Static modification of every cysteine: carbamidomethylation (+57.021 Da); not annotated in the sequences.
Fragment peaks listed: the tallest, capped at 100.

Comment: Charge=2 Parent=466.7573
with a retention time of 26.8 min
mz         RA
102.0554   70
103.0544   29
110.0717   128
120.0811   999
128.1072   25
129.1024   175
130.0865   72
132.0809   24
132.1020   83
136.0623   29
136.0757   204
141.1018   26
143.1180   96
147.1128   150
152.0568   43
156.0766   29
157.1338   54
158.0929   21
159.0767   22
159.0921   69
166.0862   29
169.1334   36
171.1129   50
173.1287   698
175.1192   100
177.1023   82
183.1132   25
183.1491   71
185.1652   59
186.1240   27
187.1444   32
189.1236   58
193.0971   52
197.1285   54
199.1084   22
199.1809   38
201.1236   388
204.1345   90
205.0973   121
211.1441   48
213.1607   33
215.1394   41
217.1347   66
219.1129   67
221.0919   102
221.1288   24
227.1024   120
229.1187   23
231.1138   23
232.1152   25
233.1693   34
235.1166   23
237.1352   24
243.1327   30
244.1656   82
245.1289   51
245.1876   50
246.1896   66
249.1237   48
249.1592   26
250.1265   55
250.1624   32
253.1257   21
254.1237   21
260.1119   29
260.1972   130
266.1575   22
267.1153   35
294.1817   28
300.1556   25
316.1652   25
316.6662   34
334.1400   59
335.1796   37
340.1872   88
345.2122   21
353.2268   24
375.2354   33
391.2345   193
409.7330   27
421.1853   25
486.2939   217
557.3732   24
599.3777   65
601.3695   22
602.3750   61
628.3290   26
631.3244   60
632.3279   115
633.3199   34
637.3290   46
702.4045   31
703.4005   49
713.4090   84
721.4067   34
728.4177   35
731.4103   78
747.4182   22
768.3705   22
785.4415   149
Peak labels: 102.06 -> immonium E; 120.08 -> immonium F; 129.10 -> y1-H2O+; 130.09 -> y1-NH3+; 147.11 -> y1+; 177.10 -> a2+; 205.10 -> b2+; 260.20 -> y2+; 300.16 -> GEL internal; 334.14 -> b3+; 340.19 -> ELP internal; 486.29 -> y4+; 599.38 -> y5+; 728.42 -> y6+; 785.44 -> y7+
Shortlist:
- FGELPEIK - 99%
Mods: none | Molecular formula: C44H69N9O13 | Calculated mass: 931.5015 Da | Backbone bonds with an ion: 6 of 7 | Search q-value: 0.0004 | From protein: Killer toxin-resistance protein 5 (KRE5, P22023) | Location: 448-455 | Organism: Saccharomyces cerevisiae

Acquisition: organism=Saccharomyces cerevisiae. The protein sample was treated with trypsin for digestion. Acquired on Q Exactive HF with HCD.